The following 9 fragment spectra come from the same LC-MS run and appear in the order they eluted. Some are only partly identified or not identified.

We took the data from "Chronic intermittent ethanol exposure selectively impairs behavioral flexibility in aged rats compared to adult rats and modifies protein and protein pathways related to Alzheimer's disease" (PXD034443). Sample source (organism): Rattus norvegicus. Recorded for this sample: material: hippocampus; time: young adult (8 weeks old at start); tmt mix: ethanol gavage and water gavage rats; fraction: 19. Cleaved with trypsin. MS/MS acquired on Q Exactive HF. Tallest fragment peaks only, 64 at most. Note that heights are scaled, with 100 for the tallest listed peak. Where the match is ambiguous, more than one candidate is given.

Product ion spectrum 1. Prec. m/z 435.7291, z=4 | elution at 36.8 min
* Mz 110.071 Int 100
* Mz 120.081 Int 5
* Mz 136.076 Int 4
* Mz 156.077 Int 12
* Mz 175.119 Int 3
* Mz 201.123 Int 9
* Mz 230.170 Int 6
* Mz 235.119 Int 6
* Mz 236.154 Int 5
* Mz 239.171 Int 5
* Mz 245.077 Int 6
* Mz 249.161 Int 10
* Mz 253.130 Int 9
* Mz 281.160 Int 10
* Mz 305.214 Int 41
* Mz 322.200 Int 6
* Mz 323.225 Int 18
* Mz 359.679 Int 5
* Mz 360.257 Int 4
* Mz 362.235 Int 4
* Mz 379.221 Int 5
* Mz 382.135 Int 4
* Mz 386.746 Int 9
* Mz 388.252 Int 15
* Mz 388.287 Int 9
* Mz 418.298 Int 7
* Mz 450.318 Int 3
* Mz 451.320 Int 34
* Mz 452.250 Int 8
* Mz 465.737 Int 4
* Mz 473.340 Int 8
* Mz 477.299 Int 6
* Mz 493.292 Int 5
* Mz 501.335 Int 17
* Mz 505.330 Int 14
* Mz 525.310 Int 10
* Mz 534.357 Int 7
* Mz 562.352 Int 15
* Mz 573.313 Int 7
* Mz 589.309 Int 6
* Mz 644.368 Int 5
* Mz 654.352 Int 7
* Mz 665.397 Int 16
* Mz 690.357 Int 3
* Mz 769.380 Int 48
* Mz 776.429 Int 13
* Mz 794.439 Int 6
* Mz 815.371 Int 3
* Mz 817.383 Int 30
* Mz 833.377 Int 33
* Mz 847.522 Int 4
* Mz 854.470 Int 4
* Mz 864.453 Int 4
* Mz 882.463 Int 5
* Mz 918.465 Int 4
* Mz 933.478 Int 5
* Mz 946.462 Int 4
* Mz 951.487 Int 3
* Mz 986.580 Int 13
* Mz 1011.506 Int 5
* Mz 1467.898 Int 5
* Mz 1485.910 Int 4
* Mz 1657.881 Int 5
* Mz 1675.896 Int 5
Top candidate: [TMTpro]-M[Oxidation]HEDIEMT[Dehydrated]K[TMTpro]
Confidence: highly likely
Peak annotations:
imm(H): 110.07
intact tag: 305.21
b3^2: 359.68
int. HED: 382.14
y1: 451.32
b1: 452.25
b2-CH4SO: 525.31
y2: 534.36
b2: 589.31
b3-CH4SO: 654.35
y3: 665.40
a3: 690.36
b4-CH4SO: 769.38
y4-H2O: 776.43
y4: 794.44
b4-H2O: 815.37
b4: 833.38
b5-CH4SO: 882.46
a5: 918.47
b5: 946.46
b6-CH4SO: 1011.51

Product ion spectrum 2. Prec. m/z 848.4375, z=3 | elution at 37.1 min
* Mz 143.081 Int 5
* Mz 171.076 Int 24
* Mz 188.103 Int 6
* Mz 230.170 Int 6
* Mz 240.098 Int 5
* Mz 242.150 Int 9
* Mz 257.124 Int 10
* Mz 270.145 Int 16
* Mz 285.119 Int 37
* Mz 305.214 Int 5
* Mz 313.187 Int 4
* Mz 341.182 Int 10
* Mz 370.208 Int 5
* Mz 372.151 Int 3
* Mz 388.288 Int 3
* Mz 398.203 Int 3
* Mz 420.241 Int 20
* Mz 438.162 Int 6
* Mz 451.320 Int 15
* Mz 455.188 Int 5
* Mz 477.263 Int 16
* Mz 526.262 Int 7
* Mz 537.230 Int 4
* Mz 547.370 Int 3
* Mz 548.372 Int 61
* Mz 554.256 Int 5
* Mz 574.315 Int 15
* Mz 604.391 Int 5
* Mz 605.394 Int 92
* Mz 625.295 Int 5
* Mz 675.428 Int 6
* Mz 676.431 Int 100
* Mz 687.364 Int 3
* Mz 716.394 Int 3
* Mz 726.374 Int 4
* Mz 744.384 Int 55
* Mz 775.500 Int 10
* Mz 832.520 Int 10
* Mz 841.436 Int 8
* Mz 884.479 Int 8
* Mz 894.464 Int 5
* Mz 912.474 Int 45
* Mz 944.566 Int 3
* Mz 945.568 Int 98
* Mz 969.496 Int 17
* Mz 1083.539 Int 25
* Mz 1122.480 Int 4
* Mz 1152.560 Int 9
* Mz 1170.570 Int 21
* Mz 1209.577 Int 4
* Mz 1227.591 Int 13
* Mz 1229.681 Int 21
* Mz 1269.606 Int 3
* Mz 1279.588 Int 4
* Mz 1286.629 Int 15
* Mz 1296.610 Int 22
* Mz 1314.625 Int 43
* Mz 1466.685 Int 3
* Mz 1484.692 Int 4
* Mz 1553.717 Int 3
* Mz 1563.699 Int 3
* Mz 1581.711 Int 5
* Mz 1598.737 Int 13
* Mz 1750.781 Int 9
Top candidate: [TMTpro]-DGPP[Oxidation]GPAGNSGSP[Oxidation]GNP[Oxidation]GVAGPK[TMTpro]
Confidence: more likely than not
Peak annotations:
int. P[Oxidation]G-CO: 143.08
int. P[Oxidation]G: 171.08
int. P[Oxidation]GV: 270.15
int. P[Oxidation]GN: 285.12
intact tag: 305.21
int. P[Oxidation]GVA: 341.18
int. SP[Oxidation]GN: 372.15
int. P[Oxidation]GVAG: 398.20
b1: 420.24
y1: 451.32
int. P[Oxidation]GNP[Oxidation]G: 455.19
b2: 477.26
y2: 548.37
int. P[Oxidation]GNP[Oxidation]GV: 554.26
b3: 574.32
y3: 605.39
y4: 676.43
b4: 687.36
a5: 716.39
b5-H2O: 726.37
b5: 744.38
y5: 775.50
y6: 832.52
b6: 841.44
a7: 884.48
b7-H2O: 894.46
b7: 912.47
y7: 945.57
b8: 969.50
b9: 1083.54
b10-H2O: 1152.56
b10: 1170.57
b11-H2O: 1209.58
b11: 1227.59
y10: 1229.68
a12: 1286.63
b12-H2O: 1296.61
b12: 1314.63
b14-H2O: 1466.69
b14: 1484.69
b15-NH3: 1581.71
b15: 1598.74
b17-H2O: 1750.78

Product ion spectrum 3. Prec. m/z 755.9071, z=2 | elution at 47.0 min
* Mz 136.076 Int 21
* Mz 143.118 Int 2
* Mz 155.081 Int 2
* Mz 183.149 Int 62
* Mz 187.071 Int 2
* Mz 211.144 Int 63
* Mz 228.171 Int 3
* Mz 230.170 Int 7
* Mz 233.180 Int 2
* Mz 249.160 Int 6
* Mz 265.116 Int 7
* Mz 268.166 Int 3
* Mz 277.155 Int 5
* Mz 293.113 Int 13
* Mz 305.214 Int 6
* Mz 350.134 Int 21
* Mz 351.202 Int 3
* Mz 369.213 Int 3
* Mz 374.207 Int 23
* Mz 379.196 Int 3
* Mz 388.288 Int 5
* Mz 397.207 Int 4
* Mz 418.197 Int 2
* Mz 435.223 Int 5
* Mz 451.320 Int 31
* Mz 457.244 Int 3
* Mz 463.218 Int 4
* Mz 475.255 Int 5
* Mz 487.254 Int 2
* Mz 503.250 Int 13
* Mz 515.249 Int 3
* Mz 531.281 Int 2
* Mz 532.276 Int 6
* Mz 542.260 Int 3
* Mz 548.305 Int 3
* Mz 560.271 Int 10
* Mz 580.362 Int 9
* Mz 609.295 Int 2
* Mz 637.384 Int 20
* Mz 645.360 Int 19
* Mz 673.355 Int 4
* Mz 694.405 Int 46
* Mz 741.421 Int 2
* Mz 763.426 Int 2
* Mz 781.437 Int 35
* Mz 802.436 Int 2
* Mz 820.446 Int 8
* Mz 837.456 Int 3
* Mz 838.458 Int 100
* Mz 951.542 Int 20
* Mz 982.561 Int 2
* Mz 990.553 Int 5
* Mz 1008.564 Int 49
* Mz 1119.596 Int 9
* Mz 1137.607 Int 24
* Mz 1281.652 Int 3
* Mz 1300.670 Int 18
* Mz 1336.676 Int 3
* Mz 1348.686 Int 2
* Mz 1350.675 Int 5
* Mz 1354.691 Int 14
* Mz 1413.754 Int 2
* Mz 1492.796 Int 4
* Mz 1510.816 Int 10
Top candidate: PLYEGLGSGGEK[TMTpro]
Confidence: almost certain
Peak annotations:
imm(Y): 136.08
a2: 183.15
int. EG: 187.07
b2: 211.14
int. LY-CO: 249.16
int. YE-CO: 265.12
int. LY: 277.16
int. YE: 293.11
intact tag: 305.21
int. YEG: 350.13
b3: 374.21
y1: 451.32
int. LYEG: 463.22
a4: 475.26
b4: 503.25
a5: 532.28
b5-H2O: 542.26
b5: 560.27
y2: 580.36
y3: 637.38
a6: 645.36
b6: 673.36
y4: 694.41
y5-H2O: 763.43
y5: 781.44
y6-H2O: 820.45
y6: 838.46
y7: 951.54
y8-H2O: 990.55
y8: 1008.56
y9-H2O: 1119.60
y9: 1137.61
y10: 1300.67
y11: 1413.75

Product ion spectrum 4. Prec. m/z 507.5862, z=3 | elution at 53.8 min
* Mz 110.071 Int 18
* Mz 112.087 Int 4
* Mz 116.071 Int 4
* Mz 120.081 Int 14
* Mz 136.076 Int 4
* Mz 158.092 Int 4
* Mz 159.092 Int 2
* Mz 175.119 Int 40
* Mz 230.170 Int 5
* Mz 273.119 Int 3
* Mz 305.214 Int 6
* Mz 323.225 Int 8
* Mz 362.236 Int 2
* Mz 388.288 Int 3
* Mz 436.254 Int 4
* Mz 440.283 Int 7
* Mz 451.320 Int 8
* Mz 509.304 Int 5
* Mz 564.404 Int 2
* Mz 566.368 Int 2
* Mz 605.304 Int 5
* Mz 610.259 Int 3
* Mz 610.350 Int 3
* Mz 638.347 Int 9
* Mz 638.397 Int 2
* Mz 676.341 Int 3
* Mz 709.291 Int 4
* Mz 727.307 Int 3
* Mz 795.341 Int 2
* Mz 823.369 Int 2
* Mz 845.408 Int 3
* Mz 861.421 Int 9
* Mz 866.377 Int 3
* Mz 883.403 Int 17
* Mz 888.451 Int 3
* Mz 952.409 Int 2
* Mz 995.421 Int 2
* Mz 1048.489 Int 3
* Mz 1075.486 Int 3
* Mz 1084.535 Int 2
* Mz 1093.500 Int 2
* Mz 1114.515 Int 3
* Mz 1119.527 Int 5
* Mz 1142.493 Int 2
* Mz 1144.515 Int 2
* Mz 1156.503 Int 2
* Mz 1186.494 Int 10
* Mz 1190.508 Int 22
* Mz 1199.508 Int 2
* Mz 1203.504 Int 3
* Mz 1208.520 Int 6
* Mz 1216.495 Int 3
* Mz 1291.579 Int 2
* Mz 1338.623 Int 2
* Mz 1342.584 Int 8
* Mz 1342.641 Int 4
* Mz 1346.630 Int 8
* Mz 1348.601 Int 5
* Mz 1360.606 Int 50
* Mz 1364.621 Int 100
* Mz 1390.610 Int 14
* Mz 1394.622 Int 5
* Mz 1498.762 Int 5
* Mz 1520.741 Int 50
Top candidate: [TMTpro]-GFEANAPAFDR with a sodium ion in place of a proton (+21.982 Da); the site is not settled
Confidence: highly likely
Peak annotations:
imm(R-NH3): 112.09
imm(F): 120.08
y1-NH3: 158.09
y1: 175.12
y2-NH3: 273.12
intact tag: 305.21
b1: 362.24
b2: 509.30
y5: 605.30
y6: 676.34
b5: 845.41
y8: 861.42
y9-NH3: 995.42
b8: 1084.54
y10-NH3: 1142.49
b10: 1346.63
precursor: 1520.74

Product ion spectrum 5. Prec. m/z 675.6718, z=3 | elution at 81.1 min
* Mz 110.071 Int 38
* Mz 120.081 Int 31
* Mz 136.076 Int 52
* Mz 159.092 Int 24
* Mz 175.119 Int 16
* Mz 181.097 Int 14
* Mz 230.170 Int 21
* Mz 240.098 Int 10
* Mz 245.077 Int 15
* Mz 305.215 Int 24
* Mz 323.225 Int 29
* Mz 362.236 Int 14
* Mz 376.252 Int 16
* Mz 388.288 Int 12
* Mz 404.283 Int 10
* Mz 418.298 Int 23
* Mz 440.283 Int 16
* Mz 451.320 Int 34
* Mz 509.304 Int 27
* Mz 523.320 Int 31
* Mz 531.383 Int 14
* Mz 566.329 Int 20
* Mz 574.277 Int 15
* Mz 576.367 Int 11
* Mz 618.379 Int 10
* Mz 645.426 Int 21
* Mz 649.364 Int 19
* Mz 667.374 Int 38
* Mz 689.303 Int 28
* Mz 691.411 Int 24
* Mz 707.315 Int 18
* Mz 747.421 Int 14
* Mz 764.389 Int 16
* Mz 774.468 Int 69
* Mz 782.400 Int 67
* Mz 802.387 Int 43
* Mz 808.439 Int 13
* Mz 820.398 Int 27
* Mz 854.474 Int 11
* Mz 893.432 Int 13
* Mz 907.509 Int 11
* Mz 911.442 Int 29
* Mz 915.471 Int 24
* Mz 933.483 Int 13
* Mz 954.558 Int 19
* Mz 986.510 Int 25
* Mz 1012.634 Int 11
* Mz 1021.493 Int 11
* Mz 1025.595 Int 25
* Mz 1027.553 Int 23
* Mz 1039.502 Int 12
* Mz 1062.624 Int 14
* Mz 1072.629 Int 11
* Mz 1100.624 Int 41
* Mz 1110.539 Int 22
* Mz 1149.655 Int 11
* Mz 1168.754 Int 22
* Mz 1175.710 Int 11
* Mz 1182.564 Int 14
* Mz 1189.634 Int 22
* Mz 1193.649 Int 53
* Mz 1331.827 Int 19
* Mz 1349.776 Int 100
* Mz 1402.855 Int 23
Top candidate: unassigned

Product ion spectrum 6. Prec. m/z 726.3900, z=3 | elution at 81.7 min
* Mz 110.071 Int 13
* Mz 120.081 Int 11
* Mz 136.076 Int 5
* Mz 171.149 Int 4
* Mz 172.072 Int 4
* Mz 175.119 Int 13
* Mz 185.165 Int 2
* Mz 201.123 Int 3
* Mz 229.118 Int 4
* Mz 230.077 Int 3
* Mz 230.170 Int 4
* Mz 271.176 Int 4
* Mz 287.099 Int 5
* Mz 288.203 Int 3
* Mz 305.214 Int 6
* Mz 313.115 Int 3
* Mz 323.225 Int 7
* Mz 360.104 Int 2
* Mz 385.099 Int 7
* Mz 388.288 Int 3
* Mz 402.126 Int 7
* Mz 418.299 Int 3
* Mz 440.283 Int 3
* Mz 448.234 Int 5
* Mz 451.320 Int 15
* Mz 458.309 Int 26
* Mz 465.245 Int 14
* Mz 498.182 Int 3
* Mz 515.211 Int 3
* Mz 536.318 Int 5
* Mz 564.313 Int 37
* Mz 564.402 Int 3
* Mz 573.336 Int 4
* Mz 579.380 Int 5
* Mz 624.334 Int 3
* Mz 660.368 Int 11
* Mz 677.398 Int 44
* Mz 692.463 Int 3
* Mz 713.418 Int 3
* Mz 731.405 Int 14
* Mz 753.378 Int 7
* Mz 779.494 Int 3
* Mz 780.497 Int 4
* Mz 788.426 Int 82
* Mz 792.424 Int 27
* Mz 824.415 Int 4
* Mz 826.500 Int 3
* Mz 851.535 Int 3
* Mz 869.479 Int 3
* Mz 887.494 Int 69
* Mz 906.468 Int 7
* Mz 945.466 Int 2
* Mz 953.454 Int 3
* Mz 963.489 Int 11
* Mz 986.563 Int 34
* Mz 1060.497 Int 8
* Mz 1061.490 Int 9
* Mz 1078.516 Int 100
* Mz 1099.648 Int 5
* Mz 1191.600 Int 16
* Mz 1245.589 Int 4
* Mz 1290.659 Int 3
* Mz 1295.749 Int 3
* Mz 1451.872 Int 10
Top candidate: [TMTpro]-C[Carbamidomethyl]VLDNGDIVVGASDGIIR
Confidence: almost certain
Peak annotations:
int. NG: 172.07
y1: 175.12
int. LD-CO: 201.12
int. LD: 229.12
int. DN: 230.08
y2-NH3: 271.18
int. DNG: 287.10
y2: 288.20
intact tag: 305.21
int. DNGD: 402.13
y4: 458.31
b1: 465.25
a2: 536.32
b2: 564.31
y5: 573.34
y6: 660.37
b3: 677.40
y7: 731.41
y8: 788.43
b4: 792.42
y9-H2O: 869.48
y9: 887.49
b5: 906.47
b6: 963.49
y10: 986.56
b7-H2O: 1060.50
b7-NH3: 1061.49
b7: 1078.52
y11: 1099.65
b8: 1191.60
b9: 1290.66

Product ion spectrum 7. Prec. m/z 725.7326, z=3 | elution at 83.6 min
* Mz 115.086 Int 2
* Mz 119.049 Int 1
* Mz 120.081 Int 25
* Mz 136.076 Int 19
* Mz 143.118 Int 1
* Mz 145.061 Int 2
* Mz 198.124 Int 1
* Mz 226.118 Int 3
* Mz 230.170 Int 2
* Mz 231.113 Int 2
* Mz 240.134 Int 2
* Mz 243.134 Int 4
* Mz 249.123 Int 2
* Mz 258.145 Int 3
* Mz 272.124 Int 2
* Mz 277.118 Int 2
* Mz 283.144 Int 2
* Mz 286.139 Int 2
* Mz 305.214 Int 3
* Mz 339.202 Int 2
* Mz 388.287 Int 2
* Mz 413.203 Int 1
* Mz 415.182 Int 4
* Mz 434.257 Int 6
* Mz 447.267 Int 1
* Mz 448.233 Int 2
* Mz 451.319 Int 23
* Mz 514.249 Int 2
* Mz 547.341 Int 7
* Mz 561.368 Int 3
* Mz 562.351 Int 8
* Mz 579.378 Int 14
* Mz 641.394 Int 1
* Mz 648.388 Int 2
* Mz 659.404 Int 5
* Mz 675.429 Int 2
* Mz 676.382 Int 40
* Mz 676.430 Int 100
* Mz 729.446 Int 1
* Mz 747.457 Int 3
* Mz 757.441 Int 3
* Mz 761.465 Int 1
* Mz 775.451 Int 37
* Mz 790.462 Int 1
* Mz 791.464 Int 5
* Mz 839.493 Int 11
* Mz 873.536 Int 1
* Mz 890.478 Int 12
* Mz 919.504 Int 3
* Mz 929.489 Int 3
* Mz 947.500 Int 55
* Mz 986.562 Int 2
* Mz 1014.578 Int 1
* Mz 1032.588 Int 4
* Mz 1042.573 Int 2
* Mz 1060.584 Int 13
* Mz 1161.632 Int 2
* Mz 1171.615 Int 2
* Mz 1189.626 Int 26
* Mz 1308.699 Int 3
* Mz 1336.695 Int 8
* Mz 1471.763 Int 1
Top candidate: [TMTpro]-ELEVN[Deamidated]GIEFYPQK[TMTpro]
Confidence: almost certain
Peak annotations:
imm(F): 120.08
imm(Y): 136.08
int. PQ-CO: 198.12
int. PQ: 226.12
int. LE: 243.13
int. EF-CO: 249.12
int. VN[Deamidated]G: 272.12
int. EF: 277.12
int. N[Deamidated]GI: 286.14
intact tag: 305.21
int. N[Deamidated]GIE: 415.18
b1: 434.26
y1: 451.32
b2: 547.34
y2-H2O: 561.37
y2-NH3: 562.35
y2: 579.38
a3: 648.39
y3-NH3: 659.40
b3: 676.38
y3: 676.43
a4: 747.46
b4-H2O: 757.44
b4: 775.45
y4: 839.49
b5: 890.48
a6: 919.50
b6-H2O: 929.49
b6: 947.50
y5: 986.56
a7: 1032.59
b7-H2O: 1042.57
b7: 1060.58
a8: 1161.63
b8-H2O: 1171.62
b8: 1189.63
a9: 1308.70
b9: 1336.70

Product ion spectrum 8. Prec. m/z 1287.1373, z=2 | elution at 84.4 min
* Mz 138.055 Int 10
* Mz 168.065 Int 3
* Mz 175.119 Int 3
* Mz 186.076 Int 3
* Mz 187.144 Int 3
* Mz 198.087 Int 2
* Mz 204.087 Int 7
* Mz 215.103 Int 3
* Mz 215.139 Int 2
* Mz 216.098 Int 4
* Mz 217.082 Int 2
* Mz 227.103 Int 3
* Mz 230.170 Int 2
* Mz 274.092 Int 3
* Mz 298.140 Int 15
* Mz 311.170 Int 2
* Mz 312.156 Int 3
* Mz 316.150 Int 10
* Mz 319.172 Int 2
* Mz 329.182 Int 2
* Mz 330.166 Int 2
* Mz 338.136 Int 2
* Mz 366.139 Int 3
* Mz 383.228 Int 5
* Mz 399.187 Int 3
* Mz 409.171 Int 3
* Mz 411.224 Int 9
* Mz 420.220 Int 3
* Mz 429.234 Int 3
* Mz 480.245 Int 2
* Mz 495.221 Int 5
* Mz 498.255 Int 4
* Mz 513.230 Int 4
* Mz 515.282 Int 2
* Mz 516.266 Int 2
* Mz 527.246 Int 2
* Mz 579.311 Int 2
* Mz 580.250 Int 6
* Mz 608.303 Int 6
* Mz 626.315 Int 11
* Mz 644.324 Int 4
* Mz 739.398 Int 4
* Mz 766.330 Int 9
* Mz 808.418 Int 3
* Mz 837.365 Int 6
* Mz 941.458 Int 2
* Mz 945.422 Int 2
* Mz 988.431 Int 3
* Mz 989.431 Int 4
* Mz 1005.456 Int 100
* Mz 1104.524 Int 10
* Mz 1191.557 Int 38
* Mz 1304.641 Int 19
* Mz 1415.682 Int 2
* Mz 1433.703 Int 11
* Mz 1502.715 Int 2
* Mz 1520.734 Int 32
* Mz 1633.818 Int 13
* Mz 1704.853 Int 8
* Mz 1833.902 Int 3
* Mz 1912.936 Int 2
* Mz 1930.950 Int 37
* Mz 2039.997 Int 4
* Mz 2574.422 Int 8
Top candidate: VDTLSQPEALSQISVPAAWC[Carbamidomethyl]TSGR
Confidence: almost certain
Peak annotations:
y1: 175.12
int. TL-CO: 187.14
int. SQ-H2O: 198.09
b2: 215.10
int. TL: 215.14
int. SQ: 216.10
int. DT: 217.08
int. PE: 227.10
b3-H2O: 298.14
int. LSQ-H2O: 311.17
int. DTL-H2O: 312.16
b3: 316.15
y3: 319.17
int. LSQ: 329.18
int. DTL: 330.17
b4-H2O: 411.22
y4: 420.22
b4: 429.23
b5-H2O: 498.26
b5: 516.27
y5: 580.25
b6-H2O: 626.32
b6: 644.32
y6: 766.33
y7: 837.37
b9: 941.46
y9-NH3: 988.43
y9: 1005.46
y10: 1104.52
y11: 1191.56
y12: 1304.64
y13-NH3: 1415.68
y14-NH3: 1502.72
y18-NH3: 1912.94
y19-H2O: 2040.00

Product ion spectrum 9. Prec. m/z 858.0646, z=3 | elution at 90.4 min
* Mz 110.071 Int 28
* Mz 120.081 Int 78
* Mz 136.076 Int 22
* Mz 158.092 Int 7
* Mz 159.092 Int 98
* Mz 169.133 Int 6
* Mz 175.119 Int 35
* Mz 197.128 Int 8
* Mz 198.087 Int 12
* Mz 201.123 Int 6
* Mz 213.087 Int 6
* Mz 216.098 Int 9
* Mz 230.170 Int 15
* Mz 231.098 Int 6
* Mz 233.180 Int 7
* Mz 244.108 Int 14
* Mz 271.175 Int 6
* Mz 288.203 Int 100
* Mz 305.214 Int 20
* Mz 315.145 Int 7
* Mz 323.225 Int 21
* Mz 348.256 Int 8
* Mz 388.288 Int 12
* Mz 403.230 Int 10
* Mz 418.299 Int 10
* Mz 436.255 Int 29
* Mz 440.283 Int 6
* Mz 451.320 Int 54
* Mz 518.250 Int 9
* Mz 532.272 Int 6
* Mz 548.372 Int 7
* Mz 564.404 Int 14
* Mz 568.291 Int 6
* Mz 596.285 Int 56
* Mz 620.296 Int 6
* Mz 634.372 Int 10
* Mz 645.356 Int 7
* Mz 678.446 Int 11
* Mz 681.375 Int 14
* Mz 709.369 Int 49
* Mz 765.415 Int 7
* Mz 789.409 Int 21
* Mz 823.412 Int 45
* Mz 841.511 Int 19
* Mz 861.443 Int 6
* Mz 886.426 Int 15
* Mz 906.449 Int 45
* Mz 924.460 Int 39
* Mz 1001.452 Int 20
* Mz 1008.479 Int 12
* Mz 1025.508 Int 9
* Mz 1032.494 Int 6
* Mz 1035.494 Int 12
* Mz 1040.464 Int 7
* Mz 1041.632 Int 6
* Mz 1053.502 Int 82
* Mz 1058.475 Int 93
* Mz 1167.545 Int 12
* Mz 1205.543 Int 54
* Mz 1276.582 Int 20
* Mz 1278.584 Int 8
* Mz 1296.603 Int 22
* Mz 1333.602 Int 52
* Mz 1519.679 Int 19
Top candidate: [TMTpro]-MC[Carbamidomethyl]INTEWGAFGDD[Dehydrated]GSLEDIR
Confidence: highly likely
Peak annotations:
imm(F): 120.08
y1-NH3: 158.09
imm(W): 159.09
y1: 175.12
int. NT-H2O: 198.09
int. SL: 201.12
int. TE-H2O: 213.09
int. NT: 216.10
int. TE: 231.10
int. WG: 244.11
y2-NH3: 271.18
y2: 288.20
intact tag: 305.21
int. WGA: 315.15
y3: 403.23
b1: 436.26
y4: 532.27
a2: 568.29
b2: 596.29
y5: 645.36
a3: 681.38
b3: 709.37
y7: 789.41
b4: 823.41
y8: 886.43
b5-H2O: 906.45
b5: 924.46
y9: 1001.45
a6: 1025.51
b6-H2O: 1035.49
y10-H2O: 1040.46
b6: 1053.50
y10: 1058.48
y11: 1205.54
y12: 1276.58
b8-H2O: 1278.58
b8: 1296.60
y13: 1333.60
y14: 1519.68